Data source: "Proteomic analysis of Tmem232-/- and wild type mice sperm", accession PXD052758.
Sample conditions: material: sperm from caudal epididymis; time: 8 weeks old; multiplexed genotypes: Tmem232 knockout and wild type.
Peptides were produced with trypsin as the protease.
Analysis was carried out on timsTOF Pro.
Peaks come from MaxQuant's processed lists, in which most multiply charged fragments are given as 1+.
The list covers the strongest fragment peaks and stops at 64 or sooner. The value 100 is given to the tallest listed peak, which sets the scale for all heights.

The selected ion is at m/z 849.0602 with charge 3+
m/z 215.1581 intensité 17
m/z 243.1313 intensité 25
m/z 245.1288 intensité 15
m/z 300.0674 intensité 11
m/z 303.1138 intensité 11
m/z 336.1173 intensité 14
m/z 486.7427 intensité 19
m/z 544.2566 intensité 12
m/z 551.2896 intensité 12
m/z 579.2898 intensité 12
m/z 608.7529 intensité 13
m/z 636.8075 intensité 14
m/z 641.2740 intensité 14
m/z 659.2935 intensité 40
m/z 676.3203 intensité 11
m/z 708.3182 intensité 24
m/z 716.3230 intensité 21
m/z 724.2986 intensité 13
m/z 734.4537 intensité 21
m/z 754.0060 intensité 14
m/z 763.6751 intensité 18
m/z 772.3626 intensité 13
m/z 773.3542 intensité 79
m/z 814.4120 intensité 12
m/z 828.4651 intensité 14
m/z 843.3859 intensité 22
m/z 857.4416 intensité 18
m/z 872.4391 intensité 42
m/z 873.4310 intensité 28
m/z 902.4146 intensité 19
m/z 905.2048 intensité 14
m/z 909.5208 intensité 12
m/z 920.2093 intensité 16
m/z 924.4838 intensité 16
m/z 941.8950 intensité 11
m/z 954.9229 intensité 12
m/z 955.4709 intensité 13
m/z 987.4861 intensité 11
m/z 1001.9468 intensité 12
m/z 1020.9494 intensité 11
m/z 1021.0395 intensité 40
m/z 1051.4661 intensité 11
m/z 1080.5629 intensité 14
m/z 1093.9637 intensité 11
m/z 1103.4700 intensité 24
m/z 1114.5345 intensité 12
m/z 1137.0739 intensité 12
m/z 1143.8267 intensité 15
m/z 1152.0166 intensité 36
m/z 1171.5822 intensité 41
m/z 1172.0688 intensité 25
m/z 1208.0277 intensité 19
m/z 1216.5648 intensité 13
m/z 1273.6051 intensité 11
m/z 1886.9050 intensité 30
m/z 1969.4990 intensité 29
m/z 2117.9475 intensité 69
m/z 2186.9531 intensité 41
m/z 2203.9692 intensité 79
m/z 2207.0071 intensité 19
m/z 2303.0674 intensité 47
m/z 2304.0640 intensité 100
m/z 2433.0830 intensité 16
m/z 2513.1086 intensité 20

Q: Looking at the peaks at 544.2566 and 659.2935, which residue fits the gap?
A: With a residue mass of 115.0269, aspartate (D) matches the gap of 115.0369.

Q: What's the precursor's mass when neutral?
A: 2544.159 Da, where the mass equals 3 times (m/z − 1.00728).

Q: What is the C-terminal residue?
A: Lysine, symbol K.

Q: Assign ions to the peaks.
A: 773.3542 is y6, 872.4391 is y7, 579.2898 is y9++, 716.3230 is y11++, 1886.9050 is y15, 2203.9692 is y18, 2303.0674 is y19, 1152.0166 is y19++, 1216.5648 is y20++, 243.1313 is b2, 544.2566 is b5, 659.2935 is b6, 772.3626 is b7, 1114.5345 is b10, 2186.9531 is y18-NH3, 1093.9637 is y18-NH3++, 1208.0277 is y20-NH3++, 641.2740 is b6-H2O, 843.3859 is precursor-NH3+++, 2304.0640 is y19 iso1

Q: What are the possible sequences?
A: LEVSDDLENVC[Carbamidomethyl]NWVVDTC[Carbamidomethyl]LHK (confidence 0.99)

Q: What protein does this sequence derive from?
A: Protein phosphatase 1B (Ppm1b, P36993), residues 262 to 282.